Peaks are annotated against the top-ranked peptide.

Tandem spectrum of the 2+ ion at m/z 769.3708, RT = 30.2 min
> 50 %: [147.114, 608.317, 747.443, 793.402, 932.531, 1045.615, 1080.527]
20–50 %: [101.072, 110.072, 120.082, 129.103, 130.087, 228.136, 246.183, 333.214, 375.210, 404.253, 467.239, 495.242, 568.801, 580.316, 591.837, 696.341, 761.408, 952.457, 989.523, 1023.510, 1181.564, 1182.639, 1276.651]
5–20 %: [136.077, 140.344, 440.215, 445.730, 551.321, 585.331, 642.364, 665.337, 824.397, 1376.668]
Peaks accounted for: y1 +K 147.114; y3 +PM 375.210; y6 +FSS 696.341; y7 +Q 824.397; y8 +Q 952.457; y9 +A 1023.510; y10 +G 1080.527; y11 +T 1181.564; b3 +LGG 228.136; y1-H2O 129.103; y1-NH3 130.087; b5-H2O 440.215; immonium Q 101.072; immonium F 120.082
Suggested sequence: LGGETGAQQFSSPMK
Confidence: 99%
Elemental formula: C65H104N18O23S; Share of listed intensity explained: 33%; Protein match: Mitochondrial inner membrane protein OXA1 (OXA1, P39952); Location: 263-277; Taxon: Saccharomyces cerevisiae; Measured neutral mass: 1536.727 Da; Order taken from the database: L1-G3, F10-S12, P13-M14

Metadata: The sample was taken from Saccharomyces cerevisiae. Recorded for this sample: material: mitochondria; genotype: wild type; method: Orbitrap Exploris 480, DDA positive mode. The protease here was trypsin. Ion dissociation was performed by HCD.